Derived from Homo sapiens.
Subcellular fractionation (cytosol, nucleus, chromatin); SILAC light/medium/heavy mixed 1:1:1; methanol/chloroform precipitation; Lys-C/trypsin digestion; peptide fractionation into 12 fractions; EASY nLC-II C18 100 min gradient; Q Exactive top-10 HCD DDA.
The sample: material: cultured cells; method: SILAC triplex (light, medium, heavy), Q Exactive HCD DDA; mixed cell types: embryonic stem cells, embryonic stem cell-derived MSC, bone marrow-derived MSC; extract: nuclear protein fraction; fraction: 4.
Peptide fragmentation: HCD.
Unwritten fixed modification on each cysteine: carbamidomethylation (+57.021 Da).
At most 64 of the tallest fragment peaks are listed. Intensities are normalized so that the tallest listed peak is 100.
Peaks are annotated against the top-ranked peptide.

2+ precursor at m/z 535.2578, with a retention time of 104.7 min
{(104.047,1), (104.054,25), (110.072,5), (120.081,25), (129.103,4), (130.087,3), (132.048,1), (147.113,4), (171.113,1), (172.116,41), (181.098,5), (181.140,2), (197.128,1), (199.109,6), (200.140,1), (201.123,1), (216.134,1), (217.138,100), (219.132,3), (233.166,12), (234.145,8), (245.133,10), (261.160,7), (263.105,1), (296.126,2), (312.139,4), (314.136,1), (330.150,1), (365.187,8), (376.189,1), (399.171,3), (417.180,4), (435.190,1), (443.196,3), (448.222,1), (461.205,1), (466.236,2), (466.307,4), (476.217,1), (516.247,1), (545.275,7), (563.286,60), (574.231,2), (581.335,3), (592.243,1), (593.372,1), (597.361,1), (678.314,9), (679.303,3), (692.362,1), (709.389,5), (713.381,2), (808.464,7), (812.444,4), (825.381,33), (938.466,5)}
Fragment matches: 104.05 (immonium M); 120.08 (immonium F); 129.10 (y(1)-H2O); 130.09 (y(1)-NH3); 147.11 (y(1)); 171.11 (int(PT-CO)); 181.10 (int(PT-H2O)); 199.11 (int(PT)); 216.13 (y(2)-H2O); 217.14 (a(2)); 233.17 (int(IF-CO)); 234.15 (y(2)); 245.13 (b(2)); 261.16 (int(IF)); 263.11 (int(FD)); 296.13 (int(DPT-H2O)); 312.14 (int(PTM-H2O)); 314.14 (int(DPT)); 330.15 (int(PTM)); 365.19 (y(3)); 376.19 (int(IFD)); 417.18 (int(PTMS)); 448.22 (y(4)-H2O); 461.21 (int(FDPT)); 466.24 (y(4)); 545.28 (y(5)-H2O); 563.29 (y(5)); 678.31 (y(6)); 825.38 (y(7)); 938.47 (y(8))
Rank 1: MIFDPTMSK
Confidence: confident
Alternative assignments: none in contention
Calculated monoisotopic mass: 1068.4984 Da
Protein: Eukaryotic translation initiation factor 2 subunit 2 (EIF2S2, P20042)
Residues: 6-14
Observed mass: 1068.501 Da
Order not shown by the fragments: none